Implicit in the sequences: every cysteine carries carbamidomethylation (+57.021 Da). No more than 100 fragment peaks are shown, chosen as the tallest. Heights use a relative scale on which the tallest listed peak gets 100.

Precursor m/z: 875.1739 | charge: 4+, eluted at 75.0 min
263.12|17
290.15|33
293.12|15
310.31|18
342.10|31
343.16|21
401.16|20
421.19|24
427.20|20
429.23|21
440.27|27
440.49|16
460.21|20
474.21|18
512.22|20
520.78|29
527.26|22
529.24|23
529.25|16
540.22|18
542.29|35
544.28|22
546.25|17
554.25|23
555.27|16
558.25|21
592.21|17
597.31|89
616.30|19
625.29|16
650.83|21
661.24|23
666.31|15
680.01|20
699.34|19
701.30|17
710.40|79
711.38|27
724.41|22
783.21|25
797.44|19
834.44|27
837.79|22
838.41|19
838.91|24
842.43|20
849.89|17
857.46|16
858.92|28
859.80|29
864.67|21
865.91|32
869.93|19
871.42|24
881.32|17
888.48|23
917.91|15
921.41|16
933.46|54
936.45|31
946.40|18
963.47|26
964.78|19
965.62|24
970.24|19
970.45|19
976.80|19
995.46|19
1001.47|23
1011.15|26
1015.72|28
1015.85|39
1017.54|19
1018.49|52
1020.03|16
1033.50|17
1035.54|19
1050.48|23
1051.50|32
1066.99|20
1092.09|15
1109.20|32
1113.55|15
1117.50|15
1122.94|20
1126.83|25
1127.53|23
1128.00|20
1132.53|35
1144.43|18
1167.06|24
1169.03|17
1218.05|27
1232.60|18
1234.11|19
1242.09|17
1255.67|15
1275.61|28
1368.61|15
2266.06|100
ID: FPNNVEPVTNHFITQWLNDVDCFLGLHDR 90%
Calculated mass: 3496.6623 Da
Precursor error: +1.2 ppm
Share of listed intensity explained: 20%
Cleavages seen: 11 of 28
Protein's organism: Homo sapiens
Precursor neutral mass: 3496.666 Da
Interpreted peaks:
y2	290.15
y3	427.20
y7++	429.23
y9-NH3++	558.25
y5	597.31
y10++	616.30
b11++	625.29
y6	710.40
y28++++	838.41
y7	857.46
b15++	869.93
y14-H2O++	871.42
y17++	1051.50
y9	1132.53
b21-NH3++	1232.60
y20-NH3++	1242.09

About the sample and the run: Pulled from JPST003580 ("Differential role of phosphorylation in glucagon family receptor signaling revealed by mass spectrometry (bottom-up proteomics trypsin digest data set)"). The material is from Homo sapiens. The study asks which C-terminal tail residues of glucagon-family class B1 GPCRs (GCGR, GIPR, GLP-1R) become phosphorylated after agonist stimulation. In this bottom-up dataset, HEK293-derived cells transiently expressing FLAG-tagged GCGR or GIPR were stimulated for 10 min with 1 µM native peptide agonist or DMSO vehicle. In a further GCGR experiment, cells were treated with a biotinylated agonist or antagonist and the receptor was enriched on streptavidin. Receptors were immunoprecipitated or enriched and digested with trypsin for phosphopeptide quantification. Conditions of this sample: strain: FreeStyle 293-F; material: cells; treatment: vehicle (DMSO); time: 10 min. The protein sample was treated with trypsin for digestion.